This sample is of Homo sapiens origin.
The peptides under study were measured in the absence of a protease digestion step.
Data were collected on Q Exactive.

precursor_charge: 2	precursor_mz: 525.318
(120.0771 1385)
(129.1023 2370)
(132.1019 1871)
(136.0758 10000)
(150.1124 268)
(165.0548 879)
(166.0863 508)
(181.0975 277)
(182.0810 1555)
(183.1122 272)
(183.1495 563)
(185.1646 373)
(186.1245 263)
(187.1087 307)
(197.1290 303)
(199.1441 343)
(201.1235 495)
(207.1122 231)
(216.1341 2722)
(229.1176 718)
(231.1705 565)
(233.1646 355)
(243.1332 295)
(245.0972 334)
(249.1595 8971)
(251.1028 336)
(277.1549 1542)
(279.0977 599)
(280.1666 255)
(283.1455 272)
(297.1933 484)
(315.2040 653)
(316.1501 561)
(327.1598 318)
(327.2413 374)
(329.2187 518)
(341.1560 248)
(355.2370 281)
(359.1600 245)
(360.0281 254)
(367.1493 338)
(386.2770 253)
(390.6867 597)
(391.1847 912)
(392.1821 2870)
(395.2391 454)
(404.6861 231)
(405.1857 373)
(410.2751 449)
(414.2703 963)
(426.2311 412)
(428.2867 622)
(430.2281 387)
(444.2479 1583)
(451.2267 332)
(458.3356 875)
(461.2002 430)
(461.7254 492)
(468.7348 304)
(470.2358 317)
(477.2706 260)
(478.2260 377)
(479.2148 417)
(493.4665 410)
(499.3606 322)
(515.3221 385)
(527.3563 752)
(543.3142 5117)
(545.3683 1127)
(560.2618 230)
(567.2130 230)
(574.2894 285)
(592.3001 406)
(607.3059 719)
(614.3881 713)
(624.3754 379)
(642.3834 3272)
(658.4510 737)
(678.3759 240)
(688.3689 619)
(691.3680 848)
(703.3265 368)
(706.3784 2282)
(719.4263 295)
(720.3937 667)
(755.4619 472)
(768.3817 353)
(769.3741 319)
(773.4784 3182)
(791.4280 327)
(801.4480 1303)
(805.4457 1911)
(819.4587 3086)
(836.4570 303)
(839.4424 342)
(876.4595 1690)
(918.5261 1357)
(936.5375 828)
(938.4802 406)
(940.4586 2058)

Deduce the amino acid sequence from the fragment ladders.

The precursor's neutral mass is 1048.621 Da, given m/z 525.318 and charge 2+.

Stepping through the y ions from the C-terminus, beginning from water plus a proton (19.018):
y1 132.1019: +113.0841 = L/I
y2 231.1705: +99.0686 = V
y4 458.3356: +227.1651 = a gap that may be K + V (this step gives no order)
y5 545.3683: +87.0327 = S
y6 658.4510: +113.0827 = L/I
y7 773.4784: +115.0274 = D
y8 936.5375: +163.0591 = Y
Last y -> MH+ (whole peptide): 113.09 = L/I

b series | from N-terminus | start H+ (1.007):
b2 277.1549: +276.1476 = a gap that may be L/I + Y (this step gives no order)
b3 392.1821: +115.0272 = D
b5 592.3001: +200.1180 = a gap that may be L/I + S, or T + V (this step gives no order)
b6 720.3937: +128.0936 = K
b7 819.4587: +99.0650 = V
b8 918.5261: +99.0674 = V
Last b -> MH+ - H2O (whole peptide): 113.09 = L/I

The peptide LYDLSKVVL is the match, with a theoretical mass of 1048.617 Da. Caveat: nothing in these steps tells L from I.

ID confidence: confident, 99%
Marked peaks: y1 = 132.1019, imm Y = 136.0758, LS-H2O internal = 183.1122, VV internal = 199.1441, LS internal = 201.1235, SK internal = 216.1341, DL internal = 229.1176, y2 = 231.1705, a2 = 249.1595, YD-CO internal = 251.1028, b2 = 277.1549, YD internal = 279.0977, SKV-H2O internal = 297.1933, SKV internal = 315.2040, DLS internal = 316.1501, KVV internal = 327.2413, LSK internal = 329.2187, b3 = 392.1821, SKVV internal = 414.2703, LSKV internal = 428.2867, DLSK internal = 444.2479, y4 = 458.3356, YDLS internal = 479.2148, y5-H2O = 527.3563, y5 = 545.3683, b5-H2O = 574.2894, b5 = 592.3001, y6 = 658.4510, b6 = 720.3937, y7-H2O = 755.4619, y7 = 773.4784, b7-H2O = 801.4480, b7 = 819.4587, b8 = 918.5261, y8 = 936.5375